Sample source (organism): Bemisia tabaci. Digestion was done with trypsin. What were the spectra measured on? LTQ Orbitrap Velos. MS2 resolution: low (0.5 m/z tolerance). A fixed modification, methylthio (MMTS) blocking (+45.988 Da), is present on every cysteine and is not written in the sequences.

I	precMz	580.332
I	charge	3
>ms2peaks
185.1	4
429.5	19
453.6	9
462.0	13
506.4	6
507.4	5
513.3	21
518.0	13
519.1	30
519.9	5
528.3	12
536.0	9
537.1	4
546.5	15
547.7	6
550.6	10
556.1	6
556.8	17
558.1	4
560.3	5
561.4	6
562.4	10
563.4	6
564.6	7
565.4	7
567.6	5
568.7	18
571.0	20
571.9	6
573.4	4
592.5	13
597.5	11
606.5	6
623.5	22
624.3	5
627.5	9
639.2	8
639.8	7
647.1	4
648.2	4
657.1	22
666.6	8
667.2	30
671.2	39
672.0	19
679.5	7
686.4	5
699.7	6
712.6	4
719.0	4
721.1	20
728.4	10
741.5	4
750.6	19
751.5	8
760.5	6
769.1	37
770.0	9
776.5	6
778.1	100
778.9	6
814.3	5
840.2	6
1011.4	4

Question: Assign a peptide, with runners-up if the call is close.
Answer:
1. ALNQELRGETVVPGKK (confidence 99%)

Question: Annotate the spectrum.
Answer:
528.3  y5
627.5  y6
728.4  y7
536.0  y10^2
592.5  y11^2
657.1  y12^2
721.1  y13^2
778.1  y14^2
519.1  y14^3
185.1  b2
556.1  b5
1011.4  b9
506.4  b9^2
606.5  b11^2
769.1  y14-H2O^2
597.5  b11-H2O^2
429.5  y8^2 or y4
556.8  b10^2 or y15^3